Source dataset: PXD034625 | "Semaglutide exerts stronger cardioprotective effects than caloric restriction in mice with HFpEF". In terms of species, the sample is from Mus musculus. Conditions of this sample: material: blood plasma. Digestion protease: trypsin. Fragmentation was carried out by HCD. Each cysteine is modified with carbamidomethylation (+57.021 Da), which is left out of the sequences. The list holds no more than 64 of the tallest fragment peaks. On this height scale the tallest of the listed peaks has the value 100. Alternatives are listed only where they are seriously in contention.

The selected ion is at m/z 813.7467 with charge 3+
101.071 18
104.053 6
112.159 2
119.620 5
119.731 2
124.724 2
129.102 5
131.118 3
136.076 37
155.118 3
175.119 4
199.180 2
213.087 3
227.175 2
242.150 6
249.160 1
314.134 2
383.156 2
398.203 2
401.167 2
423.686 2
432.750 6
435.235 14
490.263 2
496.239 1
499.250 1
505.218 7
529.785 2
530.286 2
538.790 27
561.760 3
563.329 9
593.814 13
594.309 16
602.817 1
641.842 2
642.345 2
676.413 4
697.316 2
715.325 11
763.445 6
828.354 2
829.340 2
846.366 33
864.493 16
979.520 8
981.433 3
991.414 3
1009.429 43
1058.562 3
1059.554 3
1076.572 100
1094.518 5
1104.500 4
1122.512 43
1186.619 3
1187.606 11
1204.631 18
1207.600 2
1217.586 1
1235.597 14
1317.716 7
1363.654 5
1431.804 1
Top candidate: [+26.0157]-KGGETSEMYLIQPDTSIKPYR [weak]
Precursor neutral mass: 2438.218 Da
Annotated peaks: 101.071 Imm-Q | 104.053 Imm-M | 136.076 Imm-Y | 155.118 b1 | 175.119 y1 | 199.180 int(LI-CO) | 213.087 int(PD) | 227.175 int(LI) | 242.150 int(IQ) | 314.134 int(PDT) | 398.203 b4 | 401.167 int(PDTS) | 423.686 b8++ | 432.750 y7++ | 435.235 y3 | 490.263 y8++ | 499.250 b5 | 505.218 b9++ | 529.785 y9-H2O++ | 530.286 y9-H2O++ isotope | 538.790 y9++ | 561.760 b10++ | 563.329 y4 | 593.814 y10-H2O++ | 594.309 y10-NH3++ | 602.817 y10++ | 642.345 int(PDTSIK) | 676.413 y5 | 697.316 b7-H2O | 715.325 b7 | 763.445 y6 | 828.354 b8-H2O | 829.340 b8-NH3 | 846.366 b8 | 864.493 y7 | 979.520 y8 | 981.433 a9 | 991.414 b9-H2O | 1009.429 b9 | 1058.562 y9-H2O | 1059.554 y9-NH3 | 1076.572 y9 | 1094.518 a10 | 1104.500 b10-H2O | 1122.512 b10 | 1186.619 y10-H2O | 1187.606 y10-NH3 | 1204.631 y10 | 1207.600 a11 | 1217.586 b11-H2O | 1235.597 b11 | 1317.716 y11 | 1363.654 b12